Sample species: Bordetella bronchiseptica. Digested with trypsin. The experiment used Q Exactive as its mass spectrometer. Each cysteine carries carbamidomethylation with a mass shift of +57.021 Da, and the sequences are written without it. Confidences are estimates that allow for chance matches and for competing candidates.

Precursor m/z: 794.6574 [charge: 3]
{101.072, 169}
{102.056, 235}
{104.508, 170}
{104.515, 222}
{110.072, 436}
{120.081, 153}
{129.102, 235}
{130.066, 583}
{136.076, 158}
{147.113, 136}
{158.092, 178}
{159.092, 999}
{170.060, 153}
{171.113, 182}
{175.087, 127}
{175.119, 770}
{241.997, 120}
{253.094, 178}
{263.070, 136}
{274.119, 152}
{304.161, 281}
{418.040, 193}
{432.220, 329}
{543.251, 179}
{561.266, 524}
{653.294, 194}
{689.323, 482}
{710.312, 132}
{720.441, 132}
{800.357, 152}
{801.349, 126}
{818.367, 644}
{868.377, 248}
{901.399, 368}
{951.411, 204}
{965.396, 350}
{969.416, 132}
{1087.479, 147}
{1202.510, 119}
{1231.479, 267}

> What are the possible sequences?
LGETHDGSATM[+15.9949]DWM[+15.9949]EQEQER (firm)

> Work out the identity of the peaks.
101.07 Imm-Q, 102.06 Imm-E, 110.07 Imm-H, 158.09 y(1)-NH3, 159.09 Imm-W, 171.11 b(2), 175.12 y(1), 253.09 int(HD), 263.07 int(M[+15.9949]D), 304.16 y(2), 432.22 y(3), 543.25 y(4)-H2O, 561.27 y(4), 653.29 b(6), 689.32 y(5), 710.31 b(7), 800.36 y(6)-H2O, 801.35 y(6)-NH3, 818.37 y(6), 868.38 b(9), 901.40 y(7)-CH4SO, 951.41 b(10)-H2O, 965.40 y(7), 969.42 b(10), 1087.48 y(8)-CH4SO, 1202.51 y(9)-CH4SO, 1231.48 b(12)

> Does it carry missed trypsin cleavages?
The peptide contains none.

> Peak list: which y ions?
y1, y2, y3, y4, y5, y6 and y7.

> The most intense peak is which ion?
At m/z 159.092: Imm-W, corresponding to the immonium ion of tryptophan.

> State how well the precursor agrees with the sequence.
The calculated m/z equals 794.6585; accordingly, the error equals -1.4 ppm.